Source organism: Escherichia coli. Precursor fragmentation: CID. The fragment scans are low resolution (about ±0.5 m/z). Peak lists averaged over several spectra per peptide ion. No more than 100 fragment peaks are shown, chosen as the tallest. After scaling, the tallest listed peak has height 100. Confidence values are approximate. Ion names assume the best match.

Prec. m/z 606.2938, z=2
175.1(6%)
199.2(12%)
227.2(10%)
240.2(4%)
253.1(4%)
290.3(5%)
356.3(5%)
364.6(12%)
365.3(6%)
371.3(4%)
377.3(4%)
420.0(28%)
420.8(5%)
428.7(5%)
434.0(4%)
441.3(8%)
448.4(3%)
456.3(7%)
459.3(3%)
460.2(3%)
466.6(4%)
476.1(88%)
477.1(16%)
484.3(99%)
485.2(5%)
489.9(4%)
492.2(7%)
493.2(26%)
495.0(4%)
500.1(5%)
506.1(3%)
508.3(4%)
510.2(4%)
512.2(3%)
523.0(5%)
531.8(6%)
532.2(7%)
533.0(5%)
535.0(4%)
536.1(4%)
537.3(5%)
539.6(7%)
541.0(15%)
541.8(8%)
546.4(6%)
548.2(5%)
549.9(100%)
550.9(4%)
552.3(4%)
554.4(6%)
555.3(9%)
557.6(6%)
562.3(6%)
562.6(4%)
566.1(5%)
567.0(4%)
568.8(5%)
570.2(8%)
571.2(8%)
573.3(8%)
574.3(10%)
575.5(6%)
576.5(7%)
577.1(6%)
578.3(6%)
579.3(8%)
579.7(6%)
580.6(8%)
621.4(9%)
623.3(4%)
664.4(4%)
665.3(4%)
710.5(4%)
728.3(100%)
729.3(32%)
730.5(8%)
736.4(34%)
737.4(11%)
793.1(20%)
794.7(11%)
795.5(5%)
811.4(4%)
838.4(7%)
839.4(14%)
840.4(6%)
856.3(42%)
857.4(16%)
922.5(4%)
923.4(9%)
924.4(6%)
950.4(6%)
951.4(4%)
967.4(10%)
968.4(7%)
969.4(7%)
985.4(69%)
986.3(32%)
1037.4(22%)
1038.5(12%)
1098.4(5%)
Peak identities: 175.1 is y1, 199.2 is a2, 227.2 is b2, 356.3 is b3, 364.6 is y5 2+, 456.3 is a4, 476.1 is y3, 477.1 is y3 isotope, 484.3 is b4, 485.2 is b4 isotope, 493.2 is y7 2+, 549.9 is y8 2+, 573.3 is y4-H2O, 574.3 is y4-NH3, 621.4 is b5, 728.3 is y5, 729.3 is y5 isotope, 736.4 is b6, 737.4 is b6 isotope, 838.4 is y6-H2O, 839.4 is y6-NH3, 840.4 is y6-NH3 isotope, 856.3 is y6, 857.4 is y6 isotope, 922.5 is b7, 967.4 is y7-H2O, 985.4 is y7, 986.3 is y7 isotope, 1037.4 is b8, 1038.5 is b8 isotope, 1098.4 is y8
Potential peptides: {"ILEQHDWDR": "confident"}
Formula: C53H78N16O17
Calculated mass: 1210.5731 Da
Bond coverage: 8 of 8
Protein match: T-protein (tyrA, P07023)